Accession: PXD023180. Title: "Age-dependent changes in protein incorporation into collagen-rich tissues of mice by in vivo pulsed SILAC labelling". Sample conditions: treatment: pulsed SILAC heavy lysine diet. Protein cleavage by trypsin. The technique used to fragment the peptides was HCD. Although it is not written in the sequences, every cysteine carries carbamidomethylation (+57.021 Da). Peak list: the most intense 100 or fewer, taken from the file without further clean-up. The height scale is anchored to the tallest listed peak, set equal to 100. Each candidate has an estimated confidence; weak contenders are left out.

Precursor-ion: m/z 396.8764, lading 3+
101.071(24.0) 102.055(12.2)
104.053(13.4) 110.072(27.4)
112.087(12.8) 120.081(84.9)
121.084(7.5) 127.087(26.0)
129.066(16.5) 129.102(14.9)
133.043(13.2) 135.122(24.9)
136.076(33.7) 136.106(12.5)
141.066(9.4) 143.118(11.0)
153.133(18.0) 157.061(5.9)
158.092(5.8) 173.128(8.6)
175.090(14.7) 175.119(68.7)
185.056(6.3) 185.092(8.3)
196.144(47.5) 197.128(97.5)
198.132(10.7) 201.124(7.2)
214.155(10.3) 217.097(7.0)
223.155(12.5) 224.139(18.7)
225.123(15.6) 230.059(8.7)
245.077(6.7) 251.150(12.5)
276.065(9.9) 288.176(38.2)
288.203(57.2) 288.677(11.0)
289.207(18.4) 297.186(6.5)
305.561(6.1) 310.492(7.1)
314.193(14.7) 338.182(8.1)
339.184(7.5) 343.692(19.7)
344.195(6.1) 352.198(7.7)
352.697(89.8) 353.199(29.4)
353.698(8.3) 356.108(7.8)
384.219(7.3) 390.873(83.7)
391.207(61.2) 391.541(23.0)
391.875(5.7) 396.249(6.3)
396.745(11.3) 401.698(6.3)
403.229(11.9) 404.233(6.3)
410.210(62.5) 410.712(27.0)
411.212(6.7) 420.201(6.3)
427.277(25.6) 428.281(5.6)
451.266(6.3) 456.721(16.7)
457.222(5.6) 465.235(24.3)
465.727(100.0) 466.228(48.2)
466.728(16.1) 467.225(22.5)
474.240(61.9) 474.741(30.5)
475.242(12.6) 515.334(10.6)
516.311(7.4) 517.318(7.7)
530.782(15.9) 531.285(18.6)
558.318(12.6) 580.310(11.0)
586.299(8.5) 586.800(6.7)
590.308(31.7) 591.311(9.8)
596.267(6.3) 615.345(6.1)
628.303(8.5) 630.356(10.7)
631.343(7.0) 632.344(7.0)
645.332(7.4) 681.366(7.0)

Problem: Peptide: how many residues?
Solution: Residues: 9.

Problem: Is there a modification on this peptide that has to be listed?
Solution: No, there is none to report.

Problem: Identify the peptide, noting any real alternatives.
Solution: QLQDEMLRR, probability 99%

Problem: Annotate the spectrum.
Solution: a1 = 101.071 | imm(E) = 102.055 | imm(M) = 104.053 | imm(R-17) = 112.087 | y1-17 = 158.092 | y1 = 175.119 | a2 = 214.155 | b2-18 = 224.139 | b2-17 = 225.123 | int DE = 245.077 | y4(2+) = 288.176 | y4(2+) iso1 = 288.677 | y2-17 = 314.193 | y5-18(2+) = 343.692 | y5-18(2+) iso1 = 344.195 | b3-18 = 352.198 | y5(2+) = 352.697 | y5(2+) iso1 = 353.199 | y5(2+) iso2 = 353.698 | precursor-18(3+) = 390.873 | precursor-18(3+) iso1 = 391.207 | precursor-18(3+) iso2 = 391.541 | precursor-18(3+) iso3 = 391.875 | y6-17(2+) = 401.698 | y6(2+) = 410.210 | y6(2+) iso1 = 410.712 | y6(2+) iso2 = 411.212 | y3-17 = 427.277 | y3-17 iso1 = 428.281 | y7-18(2+) = 465.235 | y7-17(2+) = 465.727 | y7-17(2+) iso1 = 466.228 | y7-17(2+) iso2 = 466.728 | b4-18 = 467.225 | y7(2+) = 474.240 | y7(2+) iso1 = 474.741 | y7(2+) iso2 = 475.242 | y8(2+) = 530.782 | y8(2+) iso1 = 531.285 | y4-17 = 558.318 | b5-18 = 596.267

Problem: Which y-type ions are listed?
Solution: y1, y4, y5, y6, y7 and y8.

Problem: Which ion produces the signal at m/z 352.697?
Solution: The ion observed at m/z 352.697 is y5(2+). It represents the last 5 residues (EMLRR), charge 2+.

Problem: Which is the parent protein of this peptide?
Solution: Prelamin-A/C (Lmna, P48678), residues 182 to 190.

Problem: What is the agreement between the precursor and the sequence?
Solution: The expected m/z is 396.8766, making the error -0.6 ppm.